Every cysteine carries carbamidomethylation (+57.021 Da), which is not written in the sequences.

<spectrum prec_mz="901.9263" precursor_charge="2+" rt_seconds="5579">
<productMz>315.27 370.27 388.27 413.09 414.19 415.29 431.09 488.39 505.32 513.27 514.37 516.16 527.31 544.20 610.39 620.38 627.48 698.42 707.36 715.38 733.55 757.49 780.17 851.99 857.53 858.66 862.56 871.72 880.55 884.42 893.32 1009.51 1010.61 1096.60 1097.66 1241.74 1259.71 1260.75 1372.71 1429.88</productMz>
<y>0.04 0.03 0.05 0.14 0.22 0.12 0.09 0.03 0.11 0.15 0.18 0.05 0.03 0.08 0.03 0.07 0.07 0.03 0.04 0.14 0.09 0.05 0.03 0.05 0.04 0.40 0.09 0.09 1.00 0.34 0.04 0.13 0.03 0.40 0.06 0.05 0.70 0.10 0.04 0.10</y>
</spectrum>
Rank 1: (+43.01)-GGSEGIYSFELDTEKK (more likely than not)
Precursor neutral mass: 1801.838 Da
Annotated peaks: b(5)-H2O = 413.09, b(5)-NH3 = 414.19, b(5) = 431.09, y(4)-NH3 = 488.39, y(4) = 505.32, a(6) = 516.16, b(6)-NH3 = 527.31, b(6) = 544.20, y(5) = 620.38, b(7) = 707.36, y(12)(2+) or y(6)-H2O = 715.38, y(6) = 733.55, y(13)(2+) = 780.17, y(15)(2+) = 851.99, y(7) = 862.56, y(8) = 1009.51, y(8) M+1 = 1010.61, y(9) = 1096.60, y(9) M+1 = 1097.66, y(10)-H2O = 1241.74, y(10) = 1259.71, y(10) M+1 = 1260.75, y(11) = 1372.71, y(12) = 1429.88

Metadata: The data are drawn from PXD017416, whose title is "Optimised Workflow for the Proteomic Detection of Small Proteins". Sample source (organism): Bacillus subtilis subsp. subtilis str. 168. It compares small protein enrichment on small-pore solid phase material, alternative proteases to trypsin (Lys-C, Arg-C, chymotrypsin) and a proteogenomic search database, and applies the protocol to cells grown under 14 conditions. Conditions of this sample: strain: 168 trp+; material: cells; extract: Lys-C digest; method: LTQ Orbitrap Elite, CID. The digest was prepared with trypsin. Ion dissociation was performed by CID. The fragment scans are low resolution (about ±0.5 m/z).